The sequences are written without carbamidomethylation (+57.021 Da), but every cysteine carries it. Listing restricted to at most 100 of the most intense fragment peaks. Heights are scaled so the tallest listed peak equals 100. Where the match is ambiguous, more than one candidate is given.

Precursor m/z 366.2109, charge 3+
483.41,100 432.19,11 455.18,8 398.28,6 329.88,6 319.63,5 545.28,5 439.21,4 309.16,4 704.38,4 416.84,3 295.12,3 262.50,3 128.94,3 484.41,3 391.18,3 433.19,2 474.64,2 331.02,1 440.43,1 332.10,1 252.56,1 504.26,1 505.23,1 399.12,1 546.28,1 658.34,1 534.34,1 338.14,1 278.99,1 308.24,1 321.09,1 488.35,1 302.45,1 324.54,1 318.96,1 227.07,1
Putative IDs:
1. MGIHILGIKD (99%)
PTMs: none; Molecular formula: C49H85N13O13S; Error: -0.2 ppm; Protein: Pyruvate carboxylase (pyr1, Q9UUE1); Neutral mass: 1095.611 Da
Peak assignments:
  432.19 y4+
  545.28 y5+
  329.88 y6++
  398.28 y7++
  455.18 y8++
  483.41 y9++
  439.21 b4+
  704.38 b7-H2O+
  433.19 y4+ iso1
  546.28 y5+ iso1

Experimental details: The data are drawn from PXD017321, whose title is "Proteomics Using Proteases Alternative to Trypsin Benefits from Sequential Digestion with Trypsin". Organism(s): Schizosaccharomyces pombe OY26. The sample: strain: oy26; material: whole cell lysate; extract: in-gel digest with GluC. The sample was digested using Glu-C. How were the spectra acquired? On LTQ Orbitrap Elite, using CID. Fragment tolerance: 0.5 m/z.